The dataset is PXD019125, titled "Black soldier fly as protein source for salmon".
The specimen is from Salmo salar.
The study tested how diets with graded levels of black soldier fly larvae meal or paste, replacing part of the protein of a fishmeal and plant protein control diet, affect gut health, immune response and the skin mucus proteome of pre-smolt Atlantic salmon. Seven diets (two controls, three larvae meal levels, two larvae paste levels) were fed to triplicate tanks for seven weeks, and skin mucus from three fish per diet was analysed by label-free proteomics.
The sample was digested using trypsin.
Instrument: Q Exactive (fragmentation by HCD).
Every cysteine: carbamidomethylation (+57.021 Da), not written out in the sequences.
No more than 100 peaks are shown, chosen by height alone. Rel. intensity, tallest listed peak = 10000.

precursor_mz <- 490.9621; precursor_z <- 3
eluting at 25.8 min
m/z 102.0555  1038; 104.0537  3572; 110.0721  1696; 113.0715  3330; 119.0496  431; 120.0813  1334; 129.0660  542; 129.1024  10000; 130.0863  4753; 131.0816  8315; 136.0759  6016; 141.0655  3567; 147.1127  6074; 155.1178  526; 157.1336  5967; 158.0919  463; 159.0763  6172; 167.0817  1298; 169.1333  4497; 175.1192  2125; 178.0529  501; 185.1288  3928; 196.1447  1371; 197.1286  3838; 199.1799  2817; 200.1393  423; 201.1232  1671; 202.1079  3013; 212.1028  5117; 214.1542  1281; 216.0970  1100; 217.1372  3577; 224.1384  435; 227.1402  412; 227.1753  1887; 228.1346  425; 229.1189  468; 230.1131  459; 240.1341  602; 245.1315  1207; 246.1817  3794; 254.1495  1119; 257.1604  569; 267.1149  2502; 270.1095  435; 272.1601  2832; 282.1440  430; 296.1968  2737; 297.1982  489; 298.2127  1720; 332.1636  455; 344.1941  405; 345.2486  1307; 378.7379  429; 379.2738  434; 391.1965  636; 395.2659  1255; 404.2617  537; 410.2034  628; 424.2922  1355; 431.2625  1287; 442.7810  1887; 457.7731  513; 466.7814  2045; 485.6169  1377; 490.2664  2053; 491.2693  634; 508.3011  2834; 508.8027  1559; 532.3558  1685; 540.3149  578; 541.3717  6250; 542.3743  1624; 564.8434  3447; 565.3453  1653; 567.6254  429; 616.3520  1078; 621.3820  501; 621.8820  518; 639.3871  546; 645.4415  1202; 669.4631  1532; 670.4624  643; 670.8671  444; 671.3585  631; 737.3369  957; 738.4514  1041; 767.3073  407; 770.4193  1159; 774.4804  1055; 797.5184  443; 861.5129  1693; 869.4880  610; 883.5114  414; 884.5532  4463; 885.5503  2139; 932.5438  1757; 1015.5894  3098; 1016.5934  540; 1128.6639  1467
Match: ASAILMSQKPVVVK (prob. 99%)
Modifications: none | Calculated mass: 1469.8640 Da | Error: +0.3 ppm | Matched intensity: 52% | Backbone bonds with an ion: 11 of 13 | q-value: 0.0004 | Measured neutral mass: 1469.864 Da | Stretches of unproven order: A1-S2, P10-V11
Peak labels: {"104.05": "Imm-M", "129.10": "y1-H2O", "130.09": "y1-NH3", "131.08": "a2", "141.07": "b2-H2O", "147.11": "y1", "159.08": "b2", "212.10": "b3-H2O", "230.11": "b3", "246.18": "y2", "254.15": "int SAI-H2O", "272.16": "int SAI", "296.20": "int PVV", "297.20": "int PVV M+1", "298.21": "int AIL", "332.16": "int LMS", "344.19": "int SQK", "345.25": "y3", "395.27": "int PVVV", "424.29": "int KPVV", "442.78": "y8^2", "508.30": "y9^2", "508.80": "y9^2 M+1", "541.37": "y5", "542.37": "y5 M+1", "564.84": "y10^2", "565.35": "y10^2 M+1", "621.38": "y11^2", "621.88": "y11^2 M+1", "669.46": "y6", "670.46": "y6 M+1", "797.52": "y7", "884.55": "y8", "885.55": "y8 M+1", "1015.59": "y9", "1016.59": "y9 M+1"}